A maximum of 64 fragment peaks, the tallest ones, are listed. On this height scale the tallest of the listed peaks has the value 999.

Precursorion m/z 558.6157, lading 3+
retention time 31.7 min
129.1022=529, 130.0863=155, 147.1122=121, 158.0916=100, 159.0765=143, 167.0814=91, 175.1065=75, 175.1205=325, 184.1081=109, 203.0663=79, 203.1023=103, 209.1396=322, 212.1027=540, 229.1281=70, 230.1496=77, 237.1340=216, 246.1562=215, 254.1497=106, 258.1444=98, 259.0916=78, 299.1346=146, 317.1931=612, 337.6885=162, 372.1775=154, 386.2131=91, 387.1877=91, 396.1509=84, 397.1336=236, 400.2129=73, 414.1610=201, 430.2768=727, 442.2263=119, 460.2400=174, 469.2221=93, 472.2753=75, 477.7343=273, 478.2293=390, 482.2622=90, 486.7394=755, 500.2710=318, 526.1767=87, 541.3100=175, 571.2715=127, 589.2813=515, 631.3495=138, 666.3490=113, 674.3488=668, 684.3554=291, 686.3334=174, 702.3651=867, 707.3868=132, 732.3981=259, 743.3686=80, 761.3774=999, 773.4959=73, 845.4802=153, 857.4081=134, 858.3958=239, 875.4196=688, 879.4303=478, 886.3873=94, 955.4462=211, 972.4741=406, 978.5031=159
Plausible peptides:
1. TTKEEIPNSDELAAR: 99%
Modified residues: none
Calculated monoisotopic mass: 1672.8268 Da
Mass error: -0.9 ppm
Cleavages seen: 11 of 14
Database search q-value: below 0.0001
Protein: Protein translocase subunit SecA (secA, A0ABY0UL38)
Location: 1042-1056
Neutral mass: 1672.825 Da
Stretches of unproven order: K3-E4, D10-E11
Ion assignments: y1-NH3 (158.0916) | a2 (175.1065) | y1 (175.1205) | internal-PN-CO (184.1081) | internal-SD (203.0663) | b2 (203.1023) | internal-PN (212.1027) | y2-NH3 (229.1281) | internal-TK (230.1496) | y2 (246.1562) | internal-KE (258.1444) | internal-EE (259.0916) | internal-PNS (299.1346) | y3 (317.1931) | internal-EEI (372.1775) | internal-KEE (387.1877) | b7^2 (400.2129) | internal-PNSD (414.1610) | y4 (430.2768) | b4-H2O (442.2263) | b4 (460.2400) | y9-H2O^2 (477.7343) | y9-NH3^2 (478.2293) | y9^2 (486.7394) | internal-KEEI (500.2710) | y5-H2O (541.3100) | b5-H2O (571.2715) | b5 (589.2813) | y6 (674.3488) | b6-H2O (684.3554) | b6 (702.3651) | y7-H2O (743.3686) | y7 (761.3774) | y8-H2O (857.4081) | y8-NH3 (858.3958) | y8 (875.4196) | y9-NH3 (955.4462) | y9 (972.4741)

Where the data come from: Taxon: Maribacter sp. MAR_2009_72. Experimental condition: strain: MAR_2009_72 (DSM 29384); material: cells; medium: HaHa_100V with 0.3 g/L casamino acids; treatment: galactose; dose: 2 g/L; time: harvest at OD600 0.25. Enzymatic digestion was performed using trypsin. How were the spectra acquired? On Q Exactive HF, using HCD.